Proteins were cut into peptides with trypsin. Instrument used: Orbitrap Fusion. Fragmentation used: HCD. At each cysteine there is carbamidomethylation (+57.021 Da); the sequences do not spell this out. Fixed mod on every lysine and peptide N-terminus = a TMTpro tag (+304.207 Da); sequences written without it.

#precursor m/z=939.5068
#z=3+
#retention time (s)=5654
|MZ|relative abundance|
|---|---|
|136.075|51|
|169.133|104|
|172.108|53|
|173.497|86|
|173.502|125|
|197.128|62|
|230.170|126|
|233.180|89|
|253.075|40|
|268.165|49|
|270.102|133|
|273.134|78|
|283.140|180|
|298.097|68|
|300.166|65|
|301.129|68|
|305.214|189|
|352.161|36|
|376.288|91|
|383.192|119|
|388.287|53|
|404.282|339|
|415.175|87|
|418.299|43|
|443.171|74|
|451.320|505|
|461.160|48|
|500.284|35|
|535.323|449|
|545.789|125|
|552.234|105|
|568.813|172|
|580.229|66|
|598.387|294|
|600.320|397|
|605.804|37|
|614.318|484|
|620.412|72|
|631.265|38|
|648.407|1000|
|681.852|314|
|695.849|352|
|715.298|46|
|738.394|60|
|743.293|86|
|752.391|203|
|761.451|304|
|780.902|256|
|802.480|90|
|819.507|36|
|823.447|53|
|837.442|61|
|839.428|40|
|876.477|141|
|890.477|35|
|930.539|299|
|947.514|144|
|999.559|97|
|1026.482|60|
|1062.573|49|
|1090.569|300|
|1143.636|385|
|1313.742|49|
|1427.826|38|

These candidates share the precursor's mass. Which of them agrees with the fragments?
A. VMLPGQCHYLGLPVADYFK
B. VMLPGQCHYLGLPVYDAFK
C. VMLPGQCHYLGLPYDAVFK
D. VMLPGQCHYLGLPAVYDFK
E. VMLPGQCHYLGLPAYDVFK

Result: A, VMLPGQCHYLGLPVADYFK. Matched ions (b and y): 18 for A, 16 for B, 15 for C, 16 for D and 15 for E.

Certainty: almost certain
Interpreted peaks: y1 (451.320) | y2 (598.387) | y3 (761.451) | y4 (876.477) | y5 (947.514) | y7 (1143.636) | y9 (1313.742) | b1 (404.282) | b2 (535.323) | b3 (648.407) | b5 (802.480) | b6 (930.539) | b7 (1090.569) | b8^2+ (614.318) | b9^2+ (695.849) | b10^2+ (752.391) | b11^2+ (780.902) | b12^2+ (837.442) | b8-17^2+ (605.804) | a1 (376.288) | a3 (620.412) | a7 (1062.573) | internal PV-28 (169.133) | internal PV (197.128) | internal LPG (268.165) | internal CH-28 (270.102) | internal HY-28 (273.134) | internal PGQ (283.140) | internal CH (298.097) | internal HY (301.129) | internal PVAD (383.192) | internal PGQC (443.171) | internal CHY (461.160) | internal PGQCH (580.229) | internal PGQCHY (743.293) | immonium Y (136.075) | intact tag (305.214)